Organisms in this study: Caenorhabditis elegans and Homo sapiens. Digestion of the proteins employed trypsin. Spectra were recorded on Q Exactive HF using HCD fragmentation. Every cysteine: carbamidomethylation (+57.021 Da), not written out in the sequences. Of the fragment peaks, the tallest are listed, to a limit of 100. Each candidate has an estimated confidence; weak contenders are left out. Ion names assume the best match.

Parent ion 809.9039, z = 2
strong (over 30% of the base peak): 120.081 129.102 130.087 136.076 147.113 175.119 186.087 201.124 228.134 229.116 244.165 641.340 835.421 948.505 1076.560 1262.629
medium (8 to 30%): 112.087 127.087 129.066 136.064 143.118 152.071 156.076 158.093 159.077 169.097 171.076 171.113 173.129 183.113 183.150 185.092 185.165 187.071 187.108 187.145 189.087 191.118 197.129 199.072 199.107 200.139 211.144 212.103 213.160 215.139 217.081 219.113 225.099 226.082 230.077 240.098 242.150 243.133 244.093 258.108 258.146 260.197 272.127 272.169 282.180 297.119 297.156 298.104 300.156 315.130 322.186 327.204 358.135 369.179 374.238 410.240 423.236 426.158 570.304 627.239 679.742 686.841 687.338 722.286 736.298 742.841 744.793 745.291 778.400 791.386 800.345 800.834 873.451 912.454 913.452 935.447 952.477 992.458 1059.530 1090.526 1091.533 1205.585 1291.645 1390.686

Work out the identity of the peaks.
175.119 y1+ +R; 322.186 y2+ +F; 423.236 y3+ +T; 570.304 y4+ +F; 641.340 y5+ +A; 778.400 y6+ +H; 835.421 y7+ +G; 948.505 y8+ +L; 1076.560 y9+ +Q; 1262.629 y11+ +GE; 1390.686 y12+ +Q; 229.116 b2+ +VE; 158.093 y1-NH3+; 1059.530 y9-NH3+; 686.841 y12-H2O++; 687.338 y12-NH3++; 201.124 a2+; 297.119 int EQG-H2O; 315.130 int EQG; 112.087 imm. R-NH3; 120.081 imm. F

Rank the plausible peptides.
VEQGEQLGHAFTFR
Confidence: very strong

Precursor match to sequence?
Using the theoretical m/z of 809.9023, one obtains an error of +2.0 ppm.